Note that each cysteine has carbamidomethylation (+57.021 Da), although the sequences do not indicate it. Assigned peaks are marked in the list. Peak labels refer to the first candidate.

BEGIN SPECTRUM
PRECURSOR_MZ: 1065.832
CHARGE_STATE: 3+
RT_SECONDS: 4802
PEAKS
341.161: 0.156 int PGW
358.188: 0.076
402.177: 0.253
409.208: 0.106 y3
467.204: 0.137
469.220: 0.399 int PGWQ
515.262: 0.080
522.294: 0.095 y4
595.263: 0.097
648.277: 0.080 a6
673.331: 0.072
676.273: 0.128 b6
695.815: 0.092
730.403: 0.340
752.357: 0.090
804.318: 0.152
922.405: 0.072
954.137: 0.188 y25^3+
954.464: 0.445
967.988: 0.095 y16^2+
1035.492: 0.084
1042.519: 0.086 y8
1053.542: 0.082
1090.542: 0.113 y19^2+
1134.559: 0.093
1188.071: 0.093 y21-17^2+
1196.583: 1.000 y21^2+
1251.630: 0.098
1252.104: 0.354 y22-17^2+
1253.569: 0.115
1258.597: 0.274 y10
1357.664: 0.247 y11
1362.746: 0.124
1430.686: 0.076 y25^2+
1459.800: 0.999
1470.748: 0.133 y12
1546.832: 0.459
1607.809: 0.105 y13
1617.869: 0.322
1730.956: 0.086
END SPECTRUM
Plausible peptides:
1) GDYPGWQPDASSPVMHLVSETYQQLFDK, 0.90
PTMs: none
Chemical formula: C144H207N35O46S
Calculated mass: 3194.4655 Da
Share of listed intensity explained: 46%
From protein: Cytosol non-specific dipeptidase (pepD, A0A6L9JLP9)
Precursor neutral mass: 3194.474 Da
Probably co-isolated: TNWLASPPLVVAYALSGNMK, 2+, precursor 1066.56. Ions: b3 402.177, b4 515.262, b6 673.331, y9 954.464, y10 1053.542, y13 1362.746, y14 1459.800, y15 1546.832, y16 1617.869, y17 1730.956

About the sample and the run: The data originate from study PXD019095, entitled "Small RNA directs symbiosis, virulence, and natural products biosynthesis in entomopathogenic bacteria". The sample analysed here came from Photorhabdus laumondii. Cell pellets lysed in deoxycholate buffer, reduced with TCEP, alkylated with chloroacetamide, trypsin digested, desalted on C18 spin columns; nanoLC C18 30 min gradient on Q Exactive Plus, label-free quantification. The proteins had been digested by trypsin.